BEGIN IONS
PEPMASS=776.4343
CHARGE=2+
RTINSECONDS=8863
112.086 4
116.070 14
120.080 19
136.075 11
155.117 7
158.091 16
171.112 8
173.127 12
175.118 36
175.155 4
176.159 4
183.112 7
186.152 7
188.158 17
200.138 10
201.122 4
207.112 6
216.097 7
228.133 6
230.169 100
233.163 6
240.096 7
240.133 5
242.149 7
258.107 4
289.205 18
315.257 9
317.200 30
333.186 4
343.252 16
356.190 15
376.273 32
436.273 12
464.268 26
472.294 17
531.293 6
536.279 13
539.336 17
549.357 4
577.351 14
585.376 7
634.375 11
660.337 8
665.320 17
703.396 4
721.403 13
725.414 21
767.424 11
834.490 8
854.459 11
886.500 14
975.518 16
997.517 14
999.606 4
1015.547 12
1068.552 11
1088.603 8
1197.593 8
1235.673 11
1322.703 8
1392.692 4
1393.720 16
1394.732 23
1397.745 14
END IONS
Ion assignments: {"y1 +R": 175.118, "y9": 975.518, "y10 +L": 1088.603, "y11 +F": 1235.673, "b1 +[TMT6plex]-S": 317.200, "b2 +F": 464.268, "b3 +L": 577.351, "b4 +G": 634.375, "b5 +S": 721.403, "b6 +I": 834.490, "y1-NH3": 158.091, "b5-H2O": 703.396, "a1": 289.205, "a2": 436.273, "a3": 549.357, "precursor-H2O²⁺": 767.424, "imm R-NH3": 112.086, "imm F": 120.080, "intact tag": 230.169}
Suggested sequence: [TMT6plex]-SFLGSISQQSIR - almost certain
Molecular formula: C65[13C]4H115N18[15N]O21; Mass error: -5.1 ppm; Intensity explained: 43%; Order taken from the database: S7-I11

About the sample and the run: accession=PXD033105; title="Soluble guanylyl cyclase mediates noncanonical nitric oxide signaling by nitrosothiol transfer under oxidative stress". Species listed for the study: Mus musculus and Rattus norvegicus. Enzyme used for proteolysis: trypsin. The experiment used Q Exactive HF as its mass spectrometer.